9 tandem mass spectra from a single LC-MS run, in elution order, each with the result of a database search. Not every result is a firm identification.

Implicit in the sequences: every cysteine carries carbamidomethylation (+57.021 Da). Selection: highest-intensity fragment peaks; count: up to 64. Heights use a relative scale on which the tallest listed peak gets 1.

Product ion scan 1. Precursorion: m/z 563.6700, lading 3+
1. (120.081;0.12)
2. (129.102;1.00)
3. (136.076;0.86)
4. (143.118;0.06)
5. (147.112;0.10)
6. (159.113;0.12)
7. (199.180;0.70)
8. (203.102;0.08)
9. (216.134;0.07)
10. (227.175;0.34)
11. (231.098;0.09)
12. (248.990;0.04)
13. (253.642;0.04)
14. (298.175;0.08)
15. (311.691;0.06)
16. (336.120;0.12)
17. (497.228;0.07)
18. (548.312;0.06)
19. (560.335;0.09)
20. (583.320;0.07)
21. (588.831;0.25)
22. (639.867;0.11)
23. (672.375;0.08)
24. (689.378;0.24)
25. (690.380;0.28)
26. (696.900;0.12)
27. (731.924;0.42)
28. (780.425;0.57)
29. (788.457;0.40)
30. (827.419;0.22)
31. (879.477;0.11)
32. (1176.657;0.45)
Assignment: LLASKPSLVGYGDIKK (prob. 90%)
Bonds covered: 7 of 15; Observed mass: 1687.988 Da
Fragment annotation:
* 129.10 = y_1-H2O+
* 136.08 = imm. Y
* 199.18 = a_2+
* 780.43 = y_7+
* 1176.66 = y_11+
* 731.92 = y_14++
* 788.46 = y_15++
* 227.18 = b_2+
* 588.83 = y_11++
* 336.12 = internal-YGD
* 879.48 = y_8+
* 147.11 = y_1+
* 560.34 = y_5+
* 298.18 = internal-PSL
* 216.13 = internal-SK

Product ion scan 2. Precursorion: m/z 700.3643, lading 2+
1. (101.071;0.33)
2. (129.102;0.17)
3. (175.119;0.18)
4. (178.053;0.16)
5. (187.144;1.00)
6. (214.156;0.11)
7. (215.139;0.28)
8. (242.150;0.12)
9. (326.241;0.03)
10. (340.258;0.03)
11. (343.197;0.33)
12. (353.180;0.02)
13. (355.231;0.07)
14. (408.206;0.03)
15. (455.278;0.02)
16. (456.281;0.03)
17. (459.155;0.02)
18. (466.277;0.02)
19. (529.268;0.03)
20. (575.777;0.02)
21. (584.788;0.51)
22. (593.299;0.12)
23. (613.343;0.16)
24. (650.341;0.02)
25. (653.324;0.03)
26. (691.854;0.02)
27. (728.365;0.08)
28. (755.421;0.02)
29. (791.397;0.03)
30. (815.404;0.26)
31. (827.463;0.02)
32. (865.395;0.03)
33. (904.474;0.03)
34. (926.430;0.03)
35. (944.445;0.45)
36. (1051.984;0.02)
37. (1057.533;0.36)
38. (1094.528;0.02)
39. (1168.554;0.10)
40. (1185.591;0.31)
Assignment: TIQIESDFYKR (prob. 99%)
Bonds covered: 8 of 10; Observed mass: 1398.714 Da
Fragment annotation:
* 187.14 = a_2+
* 584.79 = y_9-NH3++
* 944.45 = y_7+
* 1057.53 = y_8+
* 101.07 = imm. Q
* 343.20 = b_3+
* 1185.59 = y_9+
* 215.14 = b_2+
* 815.40 = y_6+
* 175.12 = y_1+
* 613.34 = y_4+
* 593.30 = y_9++
* 242.15 = internal-IQ
* 214.16 = internal-IQ-CO
* 1168.55 = y_9-NH3+
* 728.37 = y_5+
* 355.23 = internal-IQI
* 456.28 = b_4+
* 926.43 = y_7-H2O+
* 408.21 = y_6++
* 529.27 = y_8++
* 466.28 = y_3+
* 691.85 = parent-NH3++

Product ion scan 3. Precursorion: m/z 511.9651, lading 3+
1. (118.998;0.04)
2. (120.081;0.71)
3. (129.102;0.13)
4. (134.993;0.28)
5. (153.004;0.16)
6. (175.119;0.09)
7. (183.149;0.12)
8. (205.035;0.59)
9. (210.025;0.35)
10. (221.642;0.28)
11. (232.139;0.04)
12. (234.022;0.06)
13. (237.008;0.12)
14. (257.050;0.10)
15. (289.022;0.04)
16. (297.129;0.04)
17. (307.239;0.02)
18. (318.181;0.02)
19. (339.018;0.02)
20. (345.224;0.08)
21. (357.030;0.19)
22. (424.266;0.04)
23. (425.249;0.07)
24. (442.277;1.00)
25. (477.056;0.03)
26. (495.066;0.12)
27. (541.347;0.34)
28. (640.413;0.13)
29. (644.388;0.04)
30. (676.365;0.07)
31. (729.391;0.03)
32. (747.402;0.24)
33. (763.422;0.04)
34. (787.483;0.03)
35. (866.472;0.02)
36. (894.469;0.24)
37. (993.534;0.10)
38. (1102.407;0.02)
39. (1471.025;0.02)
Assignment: KIDTFAAFVVPIGR (prob. 99%)
Bonds covered: 8 of 13; Observed mass: 1532.873 Da
Fragment annotation:
* 442.28 = y_4+
* 120.08 = imm. F
* 541.35 = y_5+
* 221.64 = y_4++
* 747.40 = b_7+
* 894.47 = b_8+
* 640.41 = y_6+
* 993.53 = b_9+
* 175.12 = y_1+
* 345.22 = y_3+
* 676.37 = b_6+
* 425.25 = y_4-NH3+
* 232.14 = y_2+
* 424.27 = y_4-H2O+
* 729.39 = b_7-H2O+
* 787.48 = y_7+
* 866.47 = a_8+
* 318.18 = internal-AFV

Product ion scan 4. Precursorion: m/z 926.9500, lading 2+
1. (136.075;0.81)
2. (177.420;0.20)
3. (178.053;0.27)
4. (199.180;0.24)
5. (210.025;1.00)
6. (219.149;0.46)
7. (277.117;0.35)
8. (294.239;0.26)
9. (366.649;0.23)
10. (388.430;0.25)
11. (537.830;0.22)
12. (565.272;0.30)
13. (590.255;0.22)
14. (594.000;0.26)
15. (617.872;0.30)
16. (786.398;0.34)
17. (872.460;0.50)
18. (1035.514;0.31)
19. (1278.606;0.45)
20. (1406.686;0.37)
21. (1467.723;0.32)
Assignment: VFEAGAGWYGTIQYYK (prob. 90%)
Bonds covered: 4 of 15; Observed mass: 1851.885 Da
Fragment annotation:
* 136.08 = imm. Y
* 872.46 = y_7+
* 219.15 = a_2+
* 1278.61 = y_10+
* 1406.69 = y_12+
* 1035.51 = y_8+

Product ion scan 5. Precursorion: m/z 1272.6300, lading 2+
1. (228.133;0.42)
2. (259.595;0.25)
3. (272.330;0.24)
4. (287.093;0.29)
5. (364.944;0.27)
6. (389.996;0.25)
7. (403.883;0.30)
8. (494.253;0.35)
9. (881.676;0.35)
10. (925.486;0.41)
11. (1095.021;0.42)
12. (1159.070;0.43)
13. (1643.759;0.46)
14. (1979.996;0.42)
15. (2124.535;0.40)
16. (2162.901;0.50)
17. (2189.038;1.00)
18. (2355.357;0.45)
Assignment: VQKPISTFACMENINAFVEFAK (prob. 60%)
Observed mass: 2543.245 Da
Fragment annotation:
* 2189.04 = y_19+
* 1643.76 = y_14+
* 1159.07 = y_20++
* 1095.02 = y_19++
* 228.13 = b_2+
* 925.49 = y_8+
* 494.25 = y_4+

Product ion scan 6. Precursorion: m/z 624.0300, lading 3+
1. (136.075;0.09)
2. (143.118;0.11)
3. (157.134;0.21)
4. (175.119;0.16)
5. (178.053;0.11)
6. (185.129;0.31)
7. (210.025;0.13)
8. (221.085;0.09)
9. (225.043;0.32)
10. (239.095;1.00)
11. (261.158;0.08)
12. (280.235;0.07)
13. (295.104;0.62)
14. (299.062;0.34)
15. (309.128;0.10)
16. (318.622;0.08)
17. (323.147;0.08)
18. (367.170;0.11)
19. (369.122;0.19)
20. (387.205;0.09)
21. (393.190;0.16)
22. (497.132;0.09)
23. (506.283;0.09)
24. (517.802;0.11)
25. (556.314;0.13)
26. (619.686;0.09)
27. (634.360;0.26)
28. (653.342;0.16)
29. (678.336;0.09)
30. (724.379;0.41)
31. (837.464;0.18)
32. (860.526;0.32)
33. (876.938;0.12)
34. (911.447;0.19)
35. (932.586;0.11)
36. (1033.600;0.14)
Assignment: AVKHELIELLAFLSMR (prob. 90%)
Bonds covered: 5 of 15; Observed mass: 1869.068 Da
Fragment annotation:
* 724.38 = y_6+
* 837.46 = y_7+
* 393.19 = y_3+
* 653.34 = y_5+
* 175.12 = y_1+
* 1033.60 = b_9+
* 143.12 = a_2+

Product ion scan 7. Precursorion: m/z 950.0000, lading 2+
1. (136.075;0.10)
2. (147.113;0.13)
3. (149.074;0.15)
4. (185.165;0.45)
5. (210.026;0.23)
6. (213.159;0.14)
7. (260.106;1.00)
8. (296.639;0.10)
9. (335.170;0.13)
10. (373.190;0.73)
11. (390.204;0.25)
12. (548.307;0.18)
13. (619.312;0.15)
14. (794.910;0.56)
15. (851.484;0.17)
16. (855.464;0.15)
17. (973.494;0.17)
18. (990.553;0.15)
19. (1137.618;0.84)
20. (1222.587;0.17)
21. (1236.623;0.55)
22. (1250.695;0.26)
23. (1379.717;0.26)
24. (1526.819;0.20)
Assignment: MQLFEIFSEQATTLIK (prob. 90%)
Bonds covered: 7 of 15; Observed mass: 1897.985 Da
Fragment annotation:
* 260.11 = b_2+
* 1137.62 = y_10+
* 373.19 = b_3+
* 1379.72 = y_12+
* 1250.70 = y_11+
* 390.20 = internal-LFE
* 1526.82 = y_13+
* 990.55 = y_9+
* 147.11 = y_1+

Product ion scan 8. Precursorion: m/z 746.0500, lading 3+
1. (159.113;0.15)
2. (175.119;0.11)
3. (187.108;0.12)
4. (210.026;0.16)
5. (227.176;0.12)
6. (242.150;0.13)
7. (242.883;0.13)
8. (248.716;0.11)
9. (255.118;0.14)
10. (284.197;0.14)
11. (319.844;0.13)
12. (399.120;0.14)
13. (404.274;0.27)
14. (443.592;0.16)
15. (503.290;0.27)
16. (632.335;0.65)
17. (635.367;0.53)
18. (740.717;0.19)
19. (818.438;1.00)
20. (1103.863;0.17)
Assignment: SVIQYLDELEDISVESLQR (prob. 90%)
Bonds covered: 5 of 18; Observed mass: 2235.128 Da
Fragment annotation:
* 818.44 = y_7+
* 632.34 = y_5+
* 503.29 = y_4+
* 159.11 = a_2+
* 242.15 = internal-IQ
* 187.11 = b_2+
* 175.12 = y_1+

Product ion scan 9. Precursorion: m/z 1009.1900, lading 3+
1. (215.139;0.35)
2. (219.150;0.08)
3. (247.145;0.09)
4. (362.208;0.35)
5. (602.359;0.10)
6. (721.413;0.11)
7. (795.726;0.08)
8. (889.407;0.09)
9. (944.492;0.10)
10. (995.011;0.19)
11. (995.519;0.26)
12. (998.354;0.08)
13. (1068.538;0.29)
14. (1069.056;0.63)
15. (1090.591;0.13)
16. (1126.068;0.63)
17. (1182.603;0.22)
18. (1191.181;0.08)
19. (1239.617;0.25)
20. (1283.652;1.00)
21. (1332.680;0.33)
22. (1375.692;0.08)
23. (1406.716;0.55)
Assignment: TIFVSNLDFTTTEDEIRQAIEGVASIR (prob. 90%)
Bonds covered: 10 of 26; Observed mass: 3024.548 Da
Fragment annotation:
* 1126.07 = y_20++
* 362.21 = b_3+
* 215.14 = b_2+
* 1332.68 = y_24++
* 1068.54 = y_19++
* 995.52 = y_18++ isotope
* 1239.62 = b_11+
* 1182.60 = y_21++
* 995.01 = y_18++
* 721.41 = y_13++
* 944.49 = y_17++
* 602.36 = y_6+
* 247.15 = internal-FV
* 219.15 = internal-FV-CO

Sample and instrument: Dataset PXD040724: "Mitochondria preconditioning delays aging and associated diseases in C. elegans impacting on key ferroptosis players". Taxonomy: Caenorhabditis elegans. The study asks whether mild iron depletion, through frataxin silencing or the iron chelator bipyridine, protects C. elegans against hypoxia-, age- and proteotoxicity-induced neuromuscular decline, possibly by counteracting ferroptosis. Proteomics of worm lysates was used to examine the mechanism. About 4000 worms per sample lysed with a TissueLyser II, in-solution tryptic digestion, micro-SPE clean-up, LC-MS/MS on a Q Exactive. Conditions of this sample: material: whole worms; extract: tryptic digest of worm lysate. Digestion protease: trypsin. The data come from Q Exactive.